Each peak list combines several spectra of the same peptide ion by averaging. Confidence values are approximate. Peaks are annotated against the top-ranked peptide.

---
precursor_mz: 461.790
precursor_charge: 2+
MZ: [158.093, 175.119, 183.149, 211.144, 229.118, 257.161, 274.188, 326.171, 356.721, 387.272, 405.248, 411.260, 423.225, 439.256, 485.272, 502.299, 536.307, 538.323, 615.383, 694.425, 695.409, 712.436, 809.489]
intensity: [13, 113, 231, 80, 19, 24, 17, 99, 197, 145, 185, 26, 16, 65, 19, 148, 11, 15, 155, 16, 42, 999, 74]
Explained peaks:
175.119,y1
274.188,y2
387.272,y3
502.299,y4
615.383,y5
712.436,y6
356.721,y6(2+)
809.489,y7
405.248,y7(2+)
211.144,b2
536.307,b5
158.093,y1-NH3
257.161,y2-NH3
485.272,y4-NH3
694.425,y6-H2O
695.409,y6-NH3
183.149,a2
229.118,int. ID
326.171,int. PID
423.225,int. PPID
439.256,int. PIDL
538.323,int. PIDLV
Likeliest peptide: LPPIDLVR
Est. probability: 0.99
Also possible: none
Modified residues: none
Formula: C43H75N11O11
Theoretical neutral mass: 921.5648 Da
Residues the ladder does not order: none

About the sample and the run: Organism: Mus musculus. Fragmentation mode: HCD.